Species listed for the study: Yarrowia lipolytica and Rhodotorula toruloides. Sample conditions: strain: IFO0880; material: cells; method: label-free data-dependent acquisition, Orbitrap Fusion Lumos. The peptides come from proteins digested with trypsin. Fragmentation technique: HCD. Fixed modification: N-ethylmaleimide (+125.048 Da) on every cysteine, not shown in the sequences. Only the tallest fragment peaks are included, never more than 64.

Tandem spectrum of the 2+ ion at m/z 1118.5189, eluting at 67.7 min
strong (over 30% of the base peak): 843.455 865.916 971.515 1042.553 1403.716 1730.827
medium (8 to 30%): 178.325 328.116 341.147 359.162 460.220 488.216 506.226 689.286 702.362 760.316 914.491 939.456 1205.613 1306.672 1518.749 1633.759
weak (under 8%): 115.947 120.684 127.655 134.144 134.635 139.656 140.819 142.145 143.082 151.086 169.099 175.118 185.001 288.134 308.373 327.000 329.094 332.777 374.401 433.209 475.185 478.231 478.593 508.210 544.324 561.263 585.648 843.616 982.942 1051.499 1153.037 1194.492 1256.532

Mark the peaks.
- 175.118: y1 +R
- 544.324: y5
- 843.455: y8 +PAM
- 914.491: y9 +A
- 971.515: y10 +G
- 1042.553: y11 +A
- 1205.613: y12 +Y
- 1306.672: y13 +T
- 1403.716: y14 +P
- 702.362: y14++
- 1518.749: y15 +D
- 1633.759: y16 +D
- 1730.827: y17 +P
- 865.916: y17++
- 939.456: y18++ +F
- 143.082: b2 +AA
- 359.162: b4 +ES
- 506.226: b5 +F
- 1194.492: b11
- 341.147: b4-H2O
- 488.216: b5-H2O
- 478.231: a5
- 169.099: internal AP
- 328.116: internal PDD
- 433.209: internal PTYA
- 475.185: internal FPDD

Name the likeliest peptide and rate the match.
AAESFPDDPTYAGAPAMNALAR
Probability correct: 99%
Alternative assignments: none

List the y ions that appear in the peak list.
y1, y5, y8, y9, y10, y11, y12, y13, y14, y15, y16, y17 and y18.

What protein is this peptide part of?
Proteophosphoglycan ppg4 (AAT19DRAFT_16748, A0A2T0A476, Rhodotorula toruloides), residues 721 to 742 (other genes whose proteins hold it: 1).

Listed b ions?
b2, b4, b5 and b11.